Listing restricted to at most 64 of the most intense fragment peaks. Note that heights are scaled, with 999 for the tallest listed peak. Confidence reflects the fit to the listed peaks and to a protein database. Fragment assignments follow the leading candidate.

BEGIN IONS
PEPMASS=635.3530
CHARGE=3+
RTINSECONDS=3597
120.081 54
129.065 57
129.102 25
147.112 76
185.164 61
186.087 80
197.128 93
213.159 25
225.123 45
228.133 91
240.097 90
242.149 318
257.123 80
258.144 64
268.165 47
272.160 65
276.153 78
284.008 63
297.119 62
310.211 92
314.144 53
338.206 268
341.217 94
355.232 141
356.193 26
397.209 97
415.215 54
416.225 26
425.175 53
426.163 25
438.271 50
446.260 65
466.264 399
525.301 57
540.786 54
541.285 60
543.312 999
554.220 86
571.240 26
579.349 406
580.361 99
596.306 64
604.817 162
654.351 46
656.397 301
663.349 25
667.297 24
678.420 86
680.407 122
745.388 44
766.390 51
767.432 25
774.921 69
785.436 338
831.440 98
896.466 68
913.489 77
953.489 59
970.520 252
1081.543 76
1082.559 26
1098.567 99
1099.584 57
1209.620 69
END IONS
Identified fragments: y1+ +K = 147.112; y2+ +E = 276.153; y4+ +GL = 446.260; y5+ +P = 543.312; y5++ = 272.160; y6+ +L = 656.397; y7+ +E = 785.436; y8+ +Q = 913.489; y9+ +G = 970.520; y10+ +Q = 1098.567; y12++ +VQ = 663.349; b2+ +(-17.03)-QL = 225.123; b3+ +L = 338.206; b4+ +Q = 466.264; b5+ +L = 579.349; b6+ +V = 678.420; y1-H2O+ = 129.102; y2-H2O+ = 258.144; y5-H2O+ = 525.301; y7-H2O+ = 767.432; y8-NH3+ = 896.466; y9-NH3+ = 953.489; y10-NH3+ = 1081.543; y10-H2O++ = 540.786; y10-NH3++ = 541.285; y11-NH3+ = 1209.620; y11-H2O++ = 604.817; y12-H2O++ = 654.351; y14-H2O++ = 774.921; a2+ = 197.128; a3+ = 310.211; a4+ = 438.271; internal-LV-CO = 185.164; internal-QG = 186.087; internal-LV = 213.159; internal-VQ = 228.133; internal-LQ = 242.149; internal-QQ = 257.123; internal-LPG = 268.165; internal-QQG = 314.144; internal-QLV = 341.217; internal-LLQ = 355.232; internal-VQQ = 356.193; internal-ELPG = 397.209
Proposed peptides:
1) (-17.03)-QLLQLVQQGQELPGLEK [99%]
Modified residues: cyclisation to pyroglutamate on the N-terminus
Formula: C85H142N22O27
Precursor mass error: -2.3 ppm
Matched intensity: 83%
Bonds covered: 14 of 16
Protein: Peroxisomal biogenesis factor 39 (PEX39, Q5I0X4)
Residues: 23-39

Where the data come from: The biological material was derived from Homo sapiens. Fragmentation = HCD.